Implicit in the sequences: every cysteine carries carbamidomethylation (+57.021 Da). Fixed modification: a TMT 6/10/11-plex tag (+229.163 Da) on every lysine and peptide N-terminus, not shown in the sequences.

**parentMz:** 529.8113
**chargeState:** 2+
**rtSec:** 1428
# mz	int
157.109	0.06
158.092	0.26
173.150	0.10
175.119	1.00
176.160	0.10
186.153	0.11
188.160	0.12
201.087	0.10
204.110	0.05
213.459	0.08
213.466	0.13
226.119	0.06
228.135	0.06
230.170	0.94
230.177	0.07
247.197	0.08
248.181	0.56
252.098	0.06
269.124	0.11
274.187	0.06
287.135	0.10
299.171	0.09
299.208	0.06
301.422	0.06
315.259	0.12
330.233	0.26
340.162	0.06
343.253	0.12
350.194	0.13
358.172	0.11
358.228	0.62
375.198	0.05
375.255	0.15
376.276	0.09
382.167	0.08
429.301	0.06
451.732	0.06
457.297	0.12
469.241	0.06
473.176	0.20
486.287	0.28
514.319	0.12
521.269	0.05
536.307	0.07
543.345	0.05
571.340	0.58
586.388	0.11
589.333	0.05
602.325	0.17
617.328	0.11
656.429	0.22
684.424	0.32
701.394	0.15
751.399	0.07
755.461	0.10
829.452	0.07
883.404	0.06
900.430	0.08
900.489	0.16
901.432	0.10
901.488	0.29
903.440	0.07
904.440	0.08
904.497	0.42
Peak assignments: 175.119: y_1 +R | 375.198: y_3 +AE | 602.325: y_6 +GGL | 701.394: y_7 +V | 358.228: b_1 +Q | 457.297: b_2 +V | 514.319: b_3 +G | 571.340: b_4 +G | 684.424: b_5 +L | 755.461: b_6 +A | 157.109: y_1-H2O | 158.092: y_1-NH3 | 287.135: y_2-NH3 | 358.172: y_3-NH3 | 330.233: a_1 | 429.301: a_2 | 543.345: a_4 | 656.429: a_5 | 228.135: GGL internal | 299.171: GGLA internal | 230.170: tag ion
Peptide candidates:
1. QVGGLAER | 99%
Molecular formula: C42[13C]4H80N13[15N]O14; Precursor mass error: -0.2 ppm; Intensity explained: 52%; Stretches of unproven order: none

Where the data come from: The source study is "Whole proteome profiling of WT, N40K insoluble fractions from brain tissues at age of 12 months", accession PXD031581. The sample was prepared from Mus musculus. The sample: run type: fraction series; material: hippocampus; time: 12 months of age; extract: RIPA-insoluble fraction (8 M urea, 2% SDS); tmt mix: wild type and N40K transgenic; fraction: 34. Enzyme used for proteolysis: trypsin. Spectra were acquired by HCD fragmentation; the instrument was Q Exactive HF.